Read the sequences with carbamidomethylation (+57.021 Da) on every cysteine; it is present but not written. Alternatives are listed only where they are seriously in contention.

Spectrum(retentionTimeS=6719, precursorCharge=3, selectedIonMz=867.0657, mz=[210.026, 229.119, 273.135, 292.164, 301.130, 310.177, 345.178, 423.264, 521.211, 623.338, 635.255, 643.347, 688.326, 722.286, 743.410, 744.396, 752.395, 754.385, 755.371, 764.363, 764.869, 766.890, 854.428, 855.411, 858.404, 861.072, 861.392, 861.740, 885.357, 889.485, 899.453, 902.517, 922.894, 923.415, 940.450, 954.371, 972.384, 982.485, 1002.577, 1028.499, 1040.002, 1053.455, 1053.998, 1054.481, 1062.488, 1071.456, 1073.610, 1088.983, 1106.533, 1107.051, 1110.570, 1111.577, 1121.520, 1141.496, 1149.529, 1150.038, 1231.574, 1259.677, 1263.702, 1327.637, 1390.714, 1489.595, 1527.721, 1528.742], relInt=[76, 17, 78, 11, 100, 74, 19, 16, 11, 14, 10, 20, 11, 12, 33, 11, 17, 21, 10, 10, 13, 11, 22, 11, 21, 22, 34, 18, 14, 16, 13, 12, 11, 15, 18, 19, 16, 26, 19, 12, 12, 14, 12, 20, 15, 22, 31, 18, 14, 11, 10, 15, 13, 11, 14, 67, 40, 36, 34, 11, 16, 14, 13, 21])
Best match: HYGYNSYSVSN[+0.9840]SEKDIMAEIYK
Est. probability: 0.50
Measured neutral mass: 2598.175 Da
Identified fragments: 301.130 b(2) | 273.135 a(2) | 310.177 y(2) | 1150.038 y(20)^2 | 1231.574 y(21)^2 | 861.392 parent-17^3 | 982.485 y(8) | 1071.456 b(9) | 861.072 parent-18^3 | 754.385 y(6) | 1528.742 y(13) | 954.371 b(8)-18 | 345.178 SEK internal | 229.119 DI internal | 423.264 y(3) | 972.384 b(8) | 923.415 b(16)^2 | 1489.595 b(13) | 623.338 y(5) | 885.357 b(7) | 1053.455 b(9)-18 | 1121.520 y(19)^2 | 764.869 y(13)^2 | 722.286 b(6) | 1040.002 y(18)^2 | 521.211 b(4) | 292.164 y(2)-18 | 1141.496 y(20)-17^2 | 635.255 b(5) | 1110.570 y(9)

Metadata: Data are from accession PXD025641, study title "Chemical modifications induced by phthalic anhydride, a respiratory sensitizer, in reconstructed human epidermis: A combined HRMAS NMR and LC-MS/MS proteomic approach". In terms of species, the sample is from Homo sapiens. Conditions of this sample: material: reconstructed human epidermis. Digestion of the proteins employed trypsin. Measured on Q Exactive HF.